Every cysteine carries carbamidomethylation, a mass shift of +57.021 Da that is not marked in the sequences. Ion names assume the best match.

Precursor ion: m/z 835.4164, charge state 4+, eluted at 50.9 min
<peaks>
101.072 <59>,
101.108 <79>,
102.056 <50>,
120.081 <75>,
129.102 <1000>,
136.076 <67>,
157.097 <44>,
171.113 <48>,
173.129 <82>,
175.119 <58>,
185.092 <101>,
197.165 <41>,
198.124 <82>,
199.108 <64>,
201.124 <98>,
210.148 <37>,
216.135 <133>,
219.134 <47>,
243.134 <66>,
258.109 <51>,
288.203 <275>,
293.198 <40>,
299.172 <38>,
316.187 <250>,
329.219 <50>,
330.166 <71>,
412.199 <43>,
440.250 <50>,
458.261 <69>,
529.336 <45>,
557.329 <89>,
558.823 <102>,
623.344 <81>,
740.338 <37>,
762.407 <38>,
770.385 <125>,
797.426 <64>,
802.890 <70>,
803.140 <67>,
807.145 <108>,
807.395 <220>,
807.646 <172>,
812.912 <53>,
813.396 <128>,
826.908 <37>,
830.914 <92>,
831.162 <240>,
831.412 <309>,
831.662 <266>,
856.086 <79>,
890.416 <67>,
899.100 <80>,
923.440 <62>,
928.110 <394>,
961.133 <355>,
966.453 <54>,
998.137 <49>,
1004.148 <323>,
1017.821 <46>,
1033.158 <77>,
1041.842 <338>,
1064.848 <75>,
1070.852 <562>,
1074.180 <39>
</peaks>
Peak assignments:
1070.852  y27³⁺
928.110  y23³⁺
961.133  y24³⁺
1041.842  y26³⁺
1004.148  y25³⁺
831.412  precursor-NH3⁴⁺ isotope
288.203  y2
831.662  precursor-NH3⁴⁺ 2nd isotope
831.162  precursor-NH3⁴⁺
216.135  b2
813.396  y20³⁺
770.385  y19³⁺
558.823  y9²⁺
201.124  internal SL
830.914  precursor-H2O⁴⁺
557.329  b5
173.129  internal SL-CO
198.124  b2-H2O
623.344  y10²⁺
899.100  y22³⁺
101.108  a1
856.086  y21³⁺
330.166  internal SLE
458.261  b4
136.076  immonium Y
243.134  internal LE
199.108  b2-NH3
101.072  immonium Q
812.912  y13²⁺
258.109  internal EQ
102.056  immonium E
329.219  b3
440.250  b4-H2O
1017.821  b26³⁺
529.336  a5
ID: KSLEVSEQEAAQREESYEETIRELTDRL
Reliability: very likely, 90%
Competing matches: none found
PTMs: none | Theoretical neutral mass: 3337.6274 Da | Bond coverage: 13 of 27 | Neutral mass: 3337.636 Da | Order not fixed by the main ion series: A10-E15, S16-E18, T20-D26, R27-L28

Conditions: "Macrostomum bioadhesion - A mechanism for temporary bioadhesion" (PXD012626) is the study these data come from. Sample origin: Macrostomum lignano. Sample conditions: strain: DV1; material: tail tissue; extract: deglycosylated. The proteins had been digested by Lys-N. Spectra from Q Exactive, fragmentation method HCD.